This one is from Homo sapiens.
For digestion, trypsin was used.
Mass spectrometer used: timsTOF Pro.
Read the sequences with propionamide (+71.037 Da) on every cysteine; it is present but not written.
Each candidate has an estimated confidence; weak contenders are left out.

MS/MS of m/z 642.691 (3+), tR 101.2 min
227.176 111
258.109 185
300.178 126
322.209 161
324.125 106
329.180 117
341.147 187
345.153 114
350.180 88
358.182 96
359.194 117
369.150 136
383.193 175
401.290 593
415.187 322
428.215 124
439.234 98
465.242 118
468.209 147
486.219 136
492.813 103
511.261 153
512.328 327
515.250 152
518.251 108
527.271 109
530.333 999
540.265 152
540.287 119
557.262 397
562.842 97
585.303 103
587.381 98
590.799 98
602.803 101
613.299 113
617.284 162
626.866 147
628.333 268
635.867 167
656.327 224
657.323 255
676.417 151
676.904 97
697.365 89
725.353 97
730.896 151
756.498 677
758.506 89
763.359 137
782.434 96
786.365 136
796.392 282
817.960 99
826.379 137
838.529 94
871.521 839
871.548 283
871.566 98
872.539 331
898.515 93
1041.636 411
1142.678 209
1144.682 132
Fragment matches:
401.290	y3 +ILR
530.333	y4 +E
322.209	y5²⁺ +L
756.498	y6 +L
871.521	y7 +D
492.813	y8²⁺ +L
1041.636	y9 +G
1142.678	y10 +T
635.867	y11²⁺ +Q
258.109	b3 +AAD
486.219	b5 +VE
557.262	b6 +A
656.327	b7 +V
512.328	y4-H2O
562.842	y10-H2O²⁺
626.866	y11-H2O²⁺
676.904	y12-NH3²⁺
468.209	b5-H2O
628.333	a7
227.176	LL internal
415.187	ADVE internal
428.215	EAVQ internal
Best match: AADVEAVQTGLDLLEILR
Probability: 0.99
Elemental formula: C84H144N22O29 | Bonds covered: 12 of 17 | Peptide ends: one end was not made by the enzyme